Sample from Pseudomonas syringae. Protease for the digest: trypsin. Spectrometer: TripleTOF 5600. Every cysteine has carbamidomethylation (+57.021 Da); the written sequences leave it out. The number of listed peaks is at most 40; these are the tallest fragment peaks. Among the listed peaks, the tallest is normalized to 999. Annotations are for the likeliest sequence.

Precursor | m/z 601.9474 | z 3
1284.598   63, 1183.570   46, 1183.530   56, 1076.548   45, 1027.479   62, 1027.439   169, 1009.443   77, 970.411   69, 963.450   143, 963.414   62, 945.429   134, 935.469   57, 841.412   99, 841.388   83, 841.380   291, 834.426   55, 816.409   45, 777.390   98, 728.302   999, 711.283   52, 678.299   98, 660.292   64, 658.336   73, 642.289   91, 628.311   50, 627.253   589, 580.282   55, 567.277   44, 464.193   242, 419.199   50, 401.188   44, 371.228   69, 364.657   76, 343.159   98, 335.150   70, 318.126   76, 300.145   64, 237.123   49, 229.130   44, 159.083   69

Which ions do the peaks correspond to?
y2 +CR = 335.15, y3 +E = 464.19, y4 +Y = 627.25, y5 +T = 728.30, y5++ = 364.66, y6 +I = 841.39, y7 +E = 970.41, y8 +G = 1027.44, y10 +GV = 1183.53, y11 +T = 1284.60, b4 = 419.20, b8 = 777.39, b10 +GE = 963.45, b11 +I = 1076.55, y2-NH3 = 318.13, y5-NH3 = 711.28, y8-H2O = 1009.44, b4-H2O = 401.19, b7-H2O = 660.29, b10-H2O = 945.43, internal GVGE = 343.16

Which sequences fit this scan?
VSMTTTGVGEITYECR - firm, 99%

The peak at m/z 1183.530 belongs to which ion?
The identity of the m/z 1183.530 peak is y10: the last 10 residues (GVGEITYECR), charge 1+.

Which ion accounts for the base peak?
m/z 728.302 is identified as y5, representing the last 5 residues (TYECR), charge 1+.

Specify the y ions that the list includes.
y2, y3, y4, y5, y6, y7, y8, y10 and y11.